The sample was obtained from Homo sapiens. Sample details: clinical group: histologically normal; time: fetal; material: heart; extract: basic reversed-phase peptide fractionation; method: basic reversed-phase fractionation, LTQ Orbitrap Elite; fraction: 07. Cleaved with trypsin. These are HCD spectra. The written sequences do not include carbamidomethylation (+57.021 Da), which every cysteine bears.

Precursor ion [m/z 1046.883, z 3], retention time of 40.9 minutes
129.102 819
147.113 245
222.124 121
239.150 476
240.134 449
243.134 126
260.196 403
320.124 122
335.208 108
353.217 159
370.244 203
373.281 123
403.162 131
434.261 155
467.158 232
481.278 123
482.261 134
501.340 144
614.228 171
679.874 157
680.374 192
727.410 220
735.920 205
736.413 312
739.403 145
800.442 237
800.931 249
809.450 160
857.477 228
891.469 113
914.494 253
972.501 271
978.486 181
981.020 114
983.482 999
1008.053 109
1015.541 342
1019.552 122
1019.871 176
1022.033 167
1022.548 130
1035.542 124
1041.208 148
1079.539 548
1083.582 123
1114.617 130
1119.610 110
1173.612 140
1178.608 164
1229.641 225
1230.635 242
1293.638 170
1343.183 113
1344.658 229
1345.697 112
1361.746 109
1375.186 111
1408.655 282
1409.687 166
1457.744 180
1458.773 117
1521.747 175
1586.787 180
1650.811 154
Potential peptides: {"QKLEKEKSEFKLELDDVTSNM(+15.99)EQIIK": "firm"}
Mods: oxidation on M21; Calculated monoisotopic mass: 3137.6166 Da; Share of listed intensity explained: 69%
Ions assigned:
129.102,y1-H2O
147.113,y1
239.150,b2-H2O
240.134,b2-NH3
243.134,internal LE
260.196,y2
353.217,b3-NH3
370.244,b3
373.281,y3
481.278,b4-H2O
482.261,b4-NH3
501.340,y4
679.874,b11-NH3^2+
680.374,b11-NH3^2+ 13C
735.920,b12-H2O^2+
736.413,b12-NH3^2+
739.403,b6-NH3
800.442,b13-H2O^2+
800.931,b13-NH3^2+
809.450,b13^2+
857.477,b14-NH3^2+
891.469,y7
914.494,b15-H2O^2+
972.501,b16-NH3^2+
978.486,y8
981.020,b16^2+
1015.541,y9-CH4SO
1022.033,b17-NH3^2+
1041.208,parent-NH3^3+
1079.539,y9
1114.617,y10-CH4SO
1178.608,y10
1229.641,b10-H2O
1230.635,b10-NH3
1293.638,y11
1344.658,y12-CH4SO
1408.655,y12
1457.744,y13-CH4SO
1521.747,y13
1586.787,y14-CH4SO